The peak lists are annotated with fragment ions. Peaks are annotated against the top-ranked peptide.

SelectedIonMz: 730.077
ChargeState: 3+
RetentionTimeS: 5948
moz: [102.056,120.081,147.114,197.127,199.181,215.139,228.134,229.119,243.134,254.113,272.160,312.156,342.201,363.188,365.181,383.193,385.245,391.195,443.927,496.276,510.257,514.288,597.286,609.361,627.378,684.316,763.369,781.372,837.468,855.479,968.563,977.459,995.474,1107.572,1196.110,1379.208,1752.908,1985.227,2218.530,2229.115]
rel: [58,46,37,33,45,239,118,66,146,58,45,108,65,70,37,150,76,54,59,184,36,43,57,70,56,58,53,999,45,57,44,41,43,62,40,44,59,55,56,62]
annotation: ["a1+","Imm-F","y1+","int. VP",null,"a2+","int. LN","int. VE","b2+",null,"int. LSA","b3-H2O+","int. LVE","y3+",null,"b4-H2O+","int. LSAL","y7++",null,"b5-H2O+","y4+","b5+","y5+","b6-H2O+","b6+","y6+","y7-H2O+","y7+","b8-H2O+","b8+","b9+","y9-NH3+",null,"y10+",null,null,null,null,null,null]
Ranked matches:
1. ELSALLVELLLNVPSSFSEK - 99%
Share of listed intensity explained: 85%; Bonds covered: 12 of 19; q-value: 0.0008; Protein match: GumN family protein (HMPREF9195_02336, A0AA87TDW6); Residues: 242-261; Order taken from the database: E1-L2, S3-L5, V7-E8, L11-V13, S18-E19

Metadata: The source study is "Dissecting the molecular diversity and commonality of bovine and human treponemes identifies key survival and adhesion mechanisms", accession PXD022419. Conditions of this sample: material: cell pellet. The protease here was trypsin. Measurements were performed with Q Exactive as the instrument.